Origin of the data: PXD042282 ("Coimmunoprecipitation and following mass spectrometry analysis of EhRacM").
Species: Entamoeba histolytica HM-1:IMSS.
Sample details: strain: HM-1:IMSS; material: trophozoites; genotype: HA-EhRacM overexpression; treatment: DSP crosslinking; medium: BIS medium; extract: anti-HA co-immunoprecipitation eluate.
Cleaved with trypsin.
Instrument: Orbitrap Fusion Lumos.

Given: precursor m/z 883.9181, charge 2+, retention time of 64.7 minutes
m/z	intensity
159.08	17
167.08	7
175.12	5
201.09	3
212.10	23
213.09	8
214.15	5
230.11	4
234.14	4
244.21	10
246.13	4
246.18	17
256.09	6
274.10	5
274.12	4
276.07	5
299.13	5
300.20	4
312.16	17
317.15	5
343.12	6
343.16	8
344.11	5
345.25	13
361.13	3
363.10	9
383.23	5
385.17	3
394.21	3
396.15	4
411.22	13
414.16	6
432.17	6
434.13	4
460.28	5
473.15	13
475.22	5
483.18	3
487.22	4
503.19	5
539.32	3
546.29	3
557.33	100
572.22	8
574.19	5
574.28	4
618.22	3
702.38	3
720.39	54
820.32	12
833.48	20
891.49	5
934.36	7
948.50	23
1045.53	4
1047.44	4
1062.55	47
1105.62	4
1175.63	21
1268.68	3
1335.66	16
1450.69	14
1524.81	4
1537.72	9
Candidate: ASASDC[Carbamidomethyl]LNDIYPDVVK, 0.99
Elemental formula: C75H119N19O28S
Precursor mass error: +1.3 ppm
Explained intensity: 80%
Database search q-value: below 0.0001
Source protein: F-box domain containing membrane protein, putative (EHI_096400, C4LWF3)
Protein positions: 73-88
Residues whose order the peaks leave open: A1-S2, V15-K16
Labelled peaks: b2 = 159.08, b3-H2O = 212.10, internal PD = 213.09, b3 = 230.11, internal C[Carbamidomethyl]L-CO = 246.13, y2 = 246.18, internal ASD-H2O = 256.09, internal ASD = 274.10, internal C[Carbamidomethyl]L = 274.12, internal DC[Carbamidomethyl] = 276.07, b4-H2O = 299.13, internal PDV = 312.16, b4 = 317.15, internal LND = 343.16, y3 = 345.25, internal SASD = 361.13, internal SDC[Carbamidomethyl] = 363.10, internal PDVV = 411.22, b5-H2O = 414.16, b5 = 432.17, internal ASDC[Carbamidomethyl] = 434.13, y4 = 460.28, internal YPDV = 475.22, internal DC[Carbamidomethyl]LN = 503.19, y5-H2O = 539.32, y5 = 557.33, b6-H2O = 574.19, y6-H2O = 702.38, y6 = 720.39, y7 = 833.48, b9 = 934.36, y8 = 948.50, b10 = 1047.44, y9 = 1062.55, y10 = 1175.63, y11 = 1335.66, y12 = 1450.69, y13 = 1537.72